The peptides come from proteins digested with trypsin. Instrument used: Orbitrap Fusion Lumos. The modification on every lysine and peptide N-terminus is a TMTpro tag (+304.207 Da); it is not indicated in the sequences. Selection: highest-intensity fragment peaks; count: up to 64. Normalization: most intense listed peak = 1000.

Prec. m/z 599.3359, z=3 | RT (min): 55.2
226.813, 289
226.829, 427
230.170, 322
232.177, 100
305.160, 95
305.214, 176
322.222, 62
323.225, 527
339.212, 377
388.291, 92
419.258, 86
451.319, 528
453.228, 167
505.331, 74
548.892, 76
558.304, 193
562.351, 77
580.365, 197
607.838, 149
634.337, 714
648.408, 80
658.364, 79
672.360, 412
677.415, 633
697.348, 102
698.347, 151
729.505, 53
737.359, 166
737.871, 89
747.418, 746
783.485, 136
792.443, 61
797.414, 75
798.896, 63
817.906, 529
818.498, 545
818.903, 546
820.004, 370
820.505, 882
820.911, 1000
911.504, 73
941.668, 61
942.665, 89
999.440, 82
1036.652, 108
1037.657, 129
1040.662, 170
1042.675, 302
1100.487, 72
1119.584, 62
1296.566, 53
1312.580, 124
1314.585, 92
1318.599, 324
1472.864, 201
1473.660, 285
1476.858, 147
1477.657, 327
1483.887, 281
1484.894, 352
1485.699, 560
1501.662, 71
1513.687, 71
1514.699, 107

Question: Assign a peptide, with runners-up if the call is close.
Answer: {"AEEIVASDPEK": 0.99}

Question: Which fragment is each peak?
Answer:
  305.214 whole tag
  339.212 y3++
  451.319 y1
  562.351 y2-H2O
  580.365 y2
  634.337 b3
  677.415 y3
  747.418 b4
  792.443 y4
  1119.584 b8

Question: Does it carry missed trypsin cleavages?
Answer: No site was missed.

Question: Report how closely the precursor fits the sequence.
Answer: We calculate m/z 599.3360, so the error is -0.1 ppm.

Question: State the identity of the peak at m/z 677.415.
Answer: The annotation at m/z 677.415 is y3, which stands for the last 3 residues (PEK), charge 1+.